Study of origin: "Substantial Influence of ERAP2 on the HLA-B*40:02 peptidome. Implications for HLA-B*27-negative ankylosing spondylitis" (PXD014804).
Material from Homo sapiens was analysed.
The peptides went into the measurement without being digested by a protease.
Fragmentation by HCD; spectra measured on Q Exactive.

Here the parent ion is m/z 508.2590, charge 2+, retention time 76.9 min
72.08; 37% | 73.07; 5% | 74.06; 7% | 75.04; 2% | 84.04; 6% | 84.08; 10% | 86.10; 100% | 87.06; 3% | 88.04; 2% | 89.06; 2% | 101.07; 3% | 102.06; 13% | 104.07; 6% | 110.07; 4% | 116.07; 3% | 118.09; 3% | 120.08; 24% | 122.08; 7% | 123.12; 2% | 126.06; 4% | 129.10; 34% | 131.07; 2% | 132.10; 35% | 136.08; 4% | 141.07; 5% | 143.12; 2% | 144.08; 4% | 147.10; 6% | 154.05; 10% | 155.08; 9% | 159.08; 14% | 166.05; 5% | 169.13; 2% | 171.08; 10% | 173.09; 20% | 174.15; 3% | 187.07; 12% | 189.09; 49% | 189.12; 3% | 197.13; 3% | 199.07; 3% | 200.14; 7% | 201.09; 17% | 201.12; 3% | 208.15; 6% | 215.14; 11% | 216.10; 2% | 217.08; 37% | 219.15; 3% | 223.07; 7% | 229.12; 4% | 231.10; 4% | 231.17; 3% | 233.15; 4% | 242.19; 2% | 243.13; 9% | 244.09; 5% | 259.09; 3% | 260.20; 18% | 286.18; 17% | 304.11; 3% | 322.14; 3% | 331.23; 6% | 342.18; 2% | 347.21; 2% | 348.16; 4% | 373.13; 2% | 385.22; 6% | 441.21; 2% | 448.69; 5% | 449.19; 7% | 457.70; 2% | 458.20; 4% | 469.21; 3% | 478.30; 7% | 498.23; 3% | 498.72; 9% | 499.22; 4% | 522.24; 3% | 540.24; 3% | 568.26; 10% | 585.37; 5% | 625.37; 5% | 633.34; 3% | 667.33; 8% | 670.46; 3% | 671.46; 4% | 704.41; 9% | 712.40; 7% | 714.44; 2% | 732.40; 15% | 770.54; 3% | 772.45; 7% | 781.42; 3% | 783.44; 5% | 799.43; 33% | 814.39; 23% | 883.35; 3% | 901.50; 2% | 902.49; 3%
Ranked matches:
1. SESSFFAKI | 0.99
Molecular formula: C47H70N10O15
Explained intensity: 42%
Precursor neutral mass: 1014.503 Da
Order not shown by the fragments: S1-E2
Peak annotations:
imm. E-H2O 84.04
imm. K-NH3 84.08
imm. L/I 86.10
imm. E 102.06
imm. F 120.08
y1 132.10
a2 189.09
b2-H2O 199.07
b2 217.08
y2-H2O 242.19
y2 260.20
b3 304.11
internal SSF 322.14
y3 331.23
internal FAK 347.21
b4-H2O 373.13
internal SSFF 469.21
y4 478.30
y5 625.37
y6 712.40
y7-H2O 781.42
y7 799.43